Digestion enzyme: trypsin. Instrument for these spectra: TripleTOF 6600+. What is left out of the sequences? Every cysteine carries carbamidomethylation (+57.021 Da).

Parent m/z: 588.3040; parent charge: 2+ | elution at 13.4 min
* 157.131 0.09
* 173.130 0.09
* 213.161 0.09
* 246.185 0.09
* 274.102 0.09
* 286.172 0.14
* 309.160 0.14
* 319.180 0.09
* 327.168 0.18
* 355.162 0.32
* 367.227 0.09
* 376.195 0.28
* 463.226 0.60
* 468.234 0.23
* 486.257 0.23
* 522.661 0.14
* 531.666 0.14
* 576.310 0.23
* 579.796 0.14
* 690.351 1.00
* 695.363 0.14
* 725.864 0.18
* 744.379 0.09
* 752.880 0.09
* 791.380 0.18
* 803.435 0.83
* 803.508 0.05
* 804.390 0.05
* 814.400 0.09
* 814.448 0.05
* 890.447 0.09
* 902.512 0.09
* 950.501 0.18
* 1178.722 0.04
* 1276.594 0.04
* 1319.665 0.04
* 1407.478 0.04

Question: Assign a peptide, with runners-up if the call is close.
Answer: EGSVINISGSGR (confidence 0.99)

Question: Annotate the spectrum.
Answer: {"213.161": "int VI", "274.102": "b3", "355.162": "b4-H2O", "376.195": "y4", "463.226": "y5", "486.257": "b5", "576.310": "y6", "579.796": "precursor-NH3 2+", "690.351": "y7", "695.363": "b7-H2O", "803.435": "y8", "902.512": "y9"}

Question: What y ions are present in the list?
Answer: y4, y5, y6, y7, y8 and y9.

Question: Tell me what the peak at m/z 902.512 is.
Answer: m/z 902.512 is identified as y9, representing the last 9 residues (VINISGSGR), charge 1+.